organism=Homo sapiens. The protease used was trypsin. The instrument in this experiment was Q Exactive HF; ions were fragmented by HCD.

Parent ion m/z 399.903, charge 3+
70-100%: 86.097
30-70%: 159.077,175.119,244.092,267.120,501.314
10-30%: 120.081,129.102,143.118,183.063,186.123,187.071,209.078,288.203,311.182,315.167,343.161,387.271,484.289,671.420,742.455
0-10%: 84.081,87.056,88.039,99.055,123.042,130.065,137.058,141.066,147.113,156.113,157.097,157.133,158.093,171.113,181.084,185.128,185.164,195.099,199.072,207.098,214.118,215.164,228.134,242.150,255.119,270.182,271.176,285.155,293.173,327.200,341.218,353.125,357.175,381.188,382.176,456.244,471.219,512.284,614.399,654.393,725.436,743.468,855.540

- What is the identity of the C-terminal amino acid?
  Arginine [R].

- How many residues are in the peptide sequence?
  Residue count: 12.

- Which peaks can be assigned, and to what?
  86.097: imm L/I; 501.314: y4+; 159.077: a2+; 175.119: y1+; 244.092: b3+; 671.420: y6+; 288.203: y2+; 742.455: y7+; 343.161: b4+; 187.071: b2+; 387.271: y3+; 129.102: internal GV-CO; 484.289: y4-NH3+; 143.118: internal GL-CO; 186.123: internal NV-CO; 315.167: a4+; 271.176: y2-NH3+; 228.134: internal LN; 214.118: internal NV; 87.056: imm N; 654.393: y6-NH3+; 88.039: a1+; 157.133: internal IA-CO; 855.540: y8+; 456.244: b5+; 285.155: internal GLN; 242.150: internal IAG; 158.093: y1-NH3+; 157.097: internal GV; 614.399: y5+; 185.128: internal IA; 171.113: internal GL; 341.218: internal AGVI; 270.182: internal GVI; 725.436: y7-NH3+; 327.200: internal LNV

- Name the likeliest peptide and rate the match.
  * DAGVIAGLNVLR	99%

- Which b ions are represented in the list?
  b2, b3, b4 and b5.